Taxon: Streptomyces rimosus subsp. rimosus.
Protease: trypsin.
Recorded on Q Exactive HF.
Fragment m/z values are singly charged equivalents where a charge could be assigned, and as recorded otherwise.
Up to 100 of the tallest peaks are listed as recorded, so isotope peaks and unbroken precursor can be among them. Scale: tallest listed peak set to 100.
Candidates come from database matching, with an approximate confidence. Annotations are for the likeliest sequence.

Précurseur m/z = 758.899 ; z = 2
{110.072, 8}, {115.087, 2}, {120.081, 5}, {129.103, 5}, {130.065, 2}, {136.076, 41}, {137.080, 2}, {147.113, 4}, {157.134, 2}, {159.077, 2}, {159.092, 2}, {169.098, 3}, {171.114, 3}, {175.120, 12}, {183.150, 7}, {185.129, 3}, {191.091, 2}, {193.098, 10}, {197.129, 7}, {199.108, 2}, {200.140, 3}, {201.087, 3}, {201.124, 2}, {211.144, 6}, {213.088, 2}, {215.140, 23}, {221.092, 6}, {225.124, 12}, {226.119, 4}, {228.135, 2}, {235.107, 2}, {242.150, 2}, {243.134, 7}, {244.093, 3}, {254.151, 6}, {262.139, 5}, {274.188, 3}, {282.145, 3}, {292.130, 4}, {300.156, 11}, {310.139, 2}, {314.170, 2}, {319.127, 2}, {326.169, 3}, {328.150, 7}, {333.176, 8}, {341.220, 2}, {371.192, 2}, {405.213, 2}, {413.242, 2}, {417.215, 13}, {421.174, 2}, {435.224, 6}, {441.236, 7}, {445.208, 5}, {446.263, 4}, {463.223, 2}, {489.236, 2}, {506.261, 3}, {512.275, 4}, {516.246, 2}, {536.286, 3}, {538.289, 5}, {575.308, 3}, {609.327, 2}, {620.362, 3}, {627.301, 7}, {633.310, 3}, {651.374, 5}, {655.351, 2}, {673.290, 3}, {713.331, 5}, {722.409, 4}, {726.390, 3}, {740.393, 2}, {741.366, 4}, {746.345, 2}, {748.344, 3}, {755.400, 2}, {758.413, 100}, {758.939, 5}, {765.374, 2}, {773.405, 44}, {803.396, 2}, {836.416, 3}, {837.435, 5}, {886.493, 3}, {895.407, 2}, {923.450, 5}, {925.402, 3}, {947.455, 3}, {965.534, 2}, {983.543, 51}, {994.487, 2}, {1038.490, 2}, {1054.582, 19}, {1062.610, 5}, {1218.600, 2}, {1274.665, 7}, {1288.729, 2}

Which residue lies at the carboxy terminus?
K, that is, lysine.

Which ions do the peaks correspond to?
147.11 [y1 +K] | 262.14 [y2 +D] | 333.18 [y3 +A] | 446.26 [y4 +I] | 575.31 [y5 +E] | 773.41 [y7 +PT] | 886.49 [y8 +L] | 983.54 [y9 +P] | 1054.58 [y10 +A] | 609.33 [y11^2 +Y] | 1274.67 [y12 +G] | 243.13 [b2 +EL] | 300.16 [b3 +G] | 463.22 [b4 +Y] | 129.10 [y1-H2O] | 755.40 [y7-H2O] | 965.53 [y9-H2O] | 225.12 [b2-H2O] | 282.15 [b3-H2O] | 445.21 [b4-H2O] | 516.25 [b5-H2O] | 726.39 [b7-H2O] | 215.14 [a2] | 435.22 [a4] | 157.13 [internal IA-CO] | 169.10 [internal AP] | 171.11 [internal LG] | 183.15 [internal PL-CO] | 185.13 [internal IA] | 193.10 [internal GY-CO] | 199.11 [internal PT] | 211.14 [internal PL] | 221.09 [internal GY] | 235.11 [internal YA] | 292.13 [internal GYA] | 310.14 [internal PTE-H2O] | 314.17 [internal EIA] | 328.15 [internal PTE] | 405.21 [internal LGYA] | 441.24 [internal LPTE] | 512.28 [internal PTEIA] | 538.29 [internal PLPTE] | 627.30 [internal PTEIAD] | 651.37 [internal PLPTEI] | 136.08 [Y immonium] | 137.08 [Y immonium iso1]

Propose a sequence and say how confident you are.
1) ELGYAPLPTEIADK, probability 99%

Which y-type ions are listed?
y1, y2, y3, y4, y5, y7, y8, y9, y10, y11 and y12.